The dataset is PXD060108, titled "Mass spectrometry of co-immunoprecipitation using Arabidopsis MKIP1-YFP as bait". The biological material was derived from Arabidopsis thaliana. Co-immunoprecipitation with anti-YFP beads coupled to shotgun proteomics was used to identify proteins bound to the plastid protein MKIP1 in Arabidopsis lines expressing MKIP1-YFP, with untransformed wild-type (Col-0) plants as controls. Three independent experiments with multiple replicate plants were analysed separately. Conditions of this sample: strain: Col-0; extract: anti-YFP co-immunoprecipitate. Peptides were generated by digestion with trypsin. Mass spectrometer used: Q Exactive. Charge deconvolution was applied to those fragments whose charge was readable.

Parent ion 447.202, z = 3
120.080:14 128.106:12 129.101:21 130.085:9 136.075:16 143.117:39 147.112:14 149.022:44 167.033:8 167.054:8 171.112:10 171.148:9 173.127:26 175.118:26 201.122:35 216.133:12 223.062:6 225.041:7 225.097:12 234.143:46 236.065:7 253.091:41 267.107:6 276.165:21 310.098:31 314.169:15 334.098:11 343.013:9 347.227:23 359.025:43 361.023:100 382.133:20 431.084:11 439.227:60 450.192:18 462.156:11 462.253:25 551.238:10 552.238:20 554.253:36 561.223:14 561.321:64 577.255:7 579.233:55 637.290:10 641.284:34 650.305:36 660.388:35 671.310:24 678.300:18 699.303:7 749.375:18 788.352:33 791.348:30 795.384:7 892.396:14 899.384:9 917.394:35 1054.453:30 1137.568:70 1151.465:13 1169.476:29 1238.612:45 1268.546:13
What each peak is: imm F (120.080); imm Y (136.075); a_2 (143.117); b_2 (171.112); y_1 (175.118); y_2 (276.165); internal DHE (382.133); y_3 (439.227); y_7-H2O++ (450.192); b_5 (552.238); y_4 (554.253); y_5 (641.284); a_6 (671.310); b_6 (699.303); y_6 (788.352); y_7-H2O (899.384); y_7 (917.394); y_8 (1054.453); y_9-H2O (1151.465); y_9 (1169.476); y_10 (1268.546)
Sequences that fit: {"AVDHEFSDYTR": "99%"}
Modifications: none
Chemical formula: C58H82N16O21
Monoisotopic mass: 1338.5840 Da
Backbone bonds with an ion: 10 of 10
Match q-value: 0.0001
Precursor neutral mass: 1338.584 Da